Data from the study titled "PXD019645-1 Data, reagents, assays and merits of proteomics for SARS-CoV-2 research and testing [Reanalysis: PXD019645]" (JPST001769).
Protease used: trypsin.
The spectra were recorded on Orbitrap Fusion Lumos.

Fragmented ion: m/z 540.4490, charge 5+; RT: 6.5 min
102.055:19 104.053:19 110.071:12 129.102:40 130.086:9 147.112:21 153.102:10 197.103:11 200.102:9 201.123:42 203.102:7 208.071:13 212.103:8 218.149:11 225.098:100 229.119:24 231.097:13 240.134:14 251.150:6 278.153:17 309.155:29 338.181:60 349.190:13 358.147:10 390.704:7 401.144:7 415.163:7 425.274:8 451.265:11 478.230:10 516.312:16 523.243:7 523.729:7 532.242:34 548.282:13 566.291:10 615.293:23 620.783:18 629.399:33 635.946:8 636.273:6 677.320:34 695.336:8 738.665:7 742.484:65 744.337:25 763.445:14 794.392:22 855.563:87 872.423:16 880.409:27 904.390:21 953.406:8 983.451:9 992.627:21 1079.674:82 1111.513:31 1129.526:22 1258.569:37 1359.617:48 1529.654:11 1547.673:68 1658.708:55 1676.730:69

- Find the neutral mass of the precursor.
  A neutral mass of 2697.209 Da follows from (m/z − 1.00728) × 5.

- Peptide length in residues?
  Its length is 23 residues.

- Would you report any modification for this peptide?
  No, none.

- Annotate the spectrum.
  1676.73 y14, 1547.67 y13, 1658.71 y14-H2O, 1359.62 y11, 201.12 a2, 129.10 y1-H2O, 1258.57 y10, 1111.51 y9-H2O, 309.16 internal-PPN, 744.34 y6, 229.12 b2, 615.29 y5, 1129.53 y9, 794.39 b7, 147.11 y1, 904.39 y15++, 102.06 E immonium, 104.05 M immonium, 620.78 y10-H2O++, 278.15 y2, 872.42 y7, 349.19 y3, 231.10 internal-TE, 110.07 H immonium, 1529.65 y13-H2O, 566.29 b5-NH3, 478.23 y4, 130.09 y1-NH3, 983.45 y8-NH3, 212.10 internal-PN, 203.10 internal-TE-CO, 415.16 internal-PMEG

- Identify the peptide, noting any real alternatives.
  VEEKPPNPMEGMTEEQKEHEAMK [99%]
Probably co-isolated: SHLIIAQVAK [z=2] - 218.15 y2, 225.10 b2, 338.18 b3, 451.27 b4, 516.31 y5, 629.40 y6, 742.48 y7, 763.45 b7, 855.56 y8, 992.63 y9